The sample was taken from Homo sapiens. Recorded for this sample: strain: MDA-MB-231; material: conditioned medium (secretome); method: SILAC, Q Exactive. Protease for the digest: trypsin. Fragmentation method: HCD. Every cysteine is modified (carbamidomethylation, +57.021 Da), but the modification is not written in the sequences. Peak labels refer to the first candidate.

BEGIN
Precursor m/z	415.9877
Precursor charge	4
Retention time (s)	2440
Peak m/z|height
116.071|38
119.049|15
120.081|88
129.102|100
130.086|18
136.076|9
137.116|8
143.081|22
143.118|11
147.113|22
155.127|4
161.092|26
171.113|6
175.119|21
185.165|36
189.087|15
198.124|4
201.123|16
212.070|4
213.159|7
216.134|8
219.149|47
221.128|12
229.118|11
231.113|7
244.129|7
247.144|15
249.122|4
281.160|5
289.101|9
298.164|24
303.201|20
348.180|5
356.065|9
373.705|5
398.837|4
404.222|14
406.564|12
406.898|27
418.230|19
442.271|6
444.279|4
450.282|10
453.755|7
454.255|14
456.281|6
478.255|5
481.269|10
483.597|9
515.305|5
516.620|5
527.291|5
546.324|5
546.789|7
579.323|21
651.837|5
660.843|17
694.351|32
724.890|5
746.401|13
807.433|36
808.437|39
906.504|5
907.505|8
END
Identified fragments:
mz,ion
147.113,y1 +K
303.201,y3 +GV
418.230,y4 +N[Deamidated]
546.324,y5 +K
746.401,y7 +AE
373.705,y7^2+
481.269,y9^2+ +SK
546.789,y10^2+ +M
660.843,y12^2+ +DL
724.890,y13^2+ +K
483.597,y13^3+
516.620,y14^3+ +V
213.159,b2 +IV
456.281,b4 +KD
129.102,y1-H2O
130.086,y1-NH3
651.837,y12-H2O^2+
185.165,a2
Plausible peptides:
* IVKDLMSKAEKN[Deamidated]GVK - 0.99
Modified residues: deamidation on N12; Formula: C72H129N19O23S; Bonds covered: 11 of 14; Protein's organism: Homo sapiens; Residues whose order the peaks leave open: S7-K8, A9-E10, G13-V14